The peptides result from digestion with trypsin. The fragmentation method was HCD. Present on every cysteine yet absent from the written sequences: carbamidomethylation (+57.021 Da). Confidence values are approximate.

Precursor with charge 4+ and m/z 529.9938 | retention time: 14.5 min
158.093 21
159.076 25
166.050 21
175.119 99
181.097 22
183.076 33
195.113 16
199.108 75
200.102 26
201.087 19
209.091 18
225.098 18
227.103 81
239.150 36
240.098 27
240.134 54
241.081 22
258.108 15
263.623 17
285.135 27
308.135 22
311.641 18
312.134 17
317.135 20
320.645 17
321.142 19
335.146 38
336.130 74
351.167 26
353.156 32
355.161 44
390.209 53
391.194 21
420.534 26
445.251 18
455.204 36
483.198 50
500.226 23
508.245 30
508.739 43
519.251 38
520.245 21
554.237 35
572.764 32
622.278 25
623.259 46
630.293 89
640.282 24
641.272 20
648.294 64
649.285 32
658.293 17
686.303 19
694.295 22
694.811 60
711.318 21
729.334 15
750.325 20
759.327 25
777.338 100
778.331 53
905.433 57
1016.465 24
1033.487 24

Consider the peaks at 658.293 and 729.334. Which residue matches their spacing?
Subtraction gives 71.041, which matches the residue mass of alanine (A) (71.037).

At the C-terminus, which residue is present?
Arginine (R)

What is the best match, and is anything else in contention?
QSHFASAEPEQKEEESQR
Confidence in the match: 99%

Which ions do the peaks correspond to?
y6 at 777.338 | y1 at 175.119 | y10²⁺ at 630.293 | int EP at 227.103 | int EP-CO at 199.108 | b3-NH3 at 336.130 | y5 at 648.294 | y11²⁺ at 694.811 | y7 at 905.433 | y3 at 390.209 | b4-NH3 at 483.198 | int PEQ at 355.161 | y8-NH3²⁺ at 508.739 | b3-H2O at 335.146 | y4 at 519.251 | b5-NH3 at 554.237 | int AE-H2O at 183.076 | b3 at 353.156 | y9-H2O²⁺ at 572.764 | y8-H2O²⁺ at 508.245 | int EQ-H2O at 240.098 | int HF at 285.135 | y10³⁺ at 420.534 | int AS at 159.076 | y6-H2O at 759.327 | b6-H2O at 640.282 | y8-NH3 at 1016.465 | y8 at 1033.487 | b4 at 500.226 | y1-NH3 at 158.093 | b7-H2O at 711.318 | b6-NH3 at 641.272 | int AE at 201.087 | y11-NH3²⁺ at 686.303 | int EP-H2O at 209.091 | int SH at 225.098 | b6-H2O²⁺ at 320.645 | b6 at 658.293 | int EQ at 258.108 | b7 at 729.334

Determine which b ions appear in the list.
b3, b4, b6 and b7.